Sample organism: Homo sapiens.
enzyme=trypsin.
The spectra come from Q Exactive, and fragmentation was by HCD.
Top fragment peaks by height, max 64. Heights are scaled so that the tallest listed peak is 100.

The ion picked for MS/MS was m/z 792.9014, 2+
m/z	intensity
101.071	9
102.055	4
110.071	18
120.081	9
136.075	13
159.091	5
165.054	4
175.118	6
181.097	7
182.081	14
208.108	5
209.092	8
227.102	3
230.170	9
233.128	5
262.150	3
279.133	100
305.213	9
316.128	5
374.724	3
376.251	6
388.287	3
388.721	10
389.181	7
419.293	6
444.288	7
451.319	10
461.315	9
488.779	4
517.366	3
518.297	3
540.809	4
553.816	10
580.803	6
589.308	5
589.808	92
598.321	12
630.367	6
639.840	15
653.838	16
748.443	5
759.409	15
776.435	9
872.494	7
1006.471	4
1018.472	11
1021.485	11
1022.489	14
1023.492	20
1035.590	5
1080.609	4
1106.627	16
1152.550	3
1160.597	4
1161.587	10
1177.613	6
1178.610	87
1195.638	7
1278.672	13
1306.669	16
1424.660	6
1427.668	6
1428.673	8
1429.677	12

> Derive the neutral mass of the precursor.
Evaluating 2 × (m/z − 1.00728) gives 1583.788 Da.

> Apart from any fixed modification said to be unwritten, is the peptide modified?
Yes. What should be reported: a TMTpro tag on the N-terminus.

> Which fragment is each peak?
| m/z | ion |
|---|---|
| 182.081 | y1 +Y |
| 279.133 | y2 +P |
| 461.315 | b1 +(+304.21)-R |
| 776.435 | b3 +WE |
| 488.779 | b5²⁺ +LS |
| 1178.610 | b7 +SD |
| 589.808 | b7²⁺ |
| 1306.669 | b8 +Q |
| 653.838 | b8²⁺ |
| 389.181 | y3-H2O |
| 630.367 | b2-NH3 |
| 759.409 | b3-NH3 |
| 872.494 | b4-NH3 |
| 1160.597 | b7-H2O |
| 1161.587 | b7-NH3 |
| 580.803 | b7-H2O²⁺ |
| 748.443 | a3 |
| 1278.672 | a8 |
| 316.128 | int. WE |
| 101.071 | imm. Q |
| 102.055 | imm. E |
| 136.075 | imm. Y |
| 159.091 | imm. W |
| 305.213 | intact tag |

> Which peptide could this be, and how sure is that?
1) (+304.21)-RWELSSDQPY (prob. 99%)

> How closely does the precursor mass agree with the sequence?
Calc. m/z 792.9025, error -1.4 ppm.

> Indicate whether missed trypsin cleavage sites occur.
Missed sites: 1, after R1.

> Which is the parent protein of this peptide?
NADH dehydrogenase [ubiquinone] 1 alpha subcomplex subunit 7 (NDUFA7, O95182), residues 103 to 112.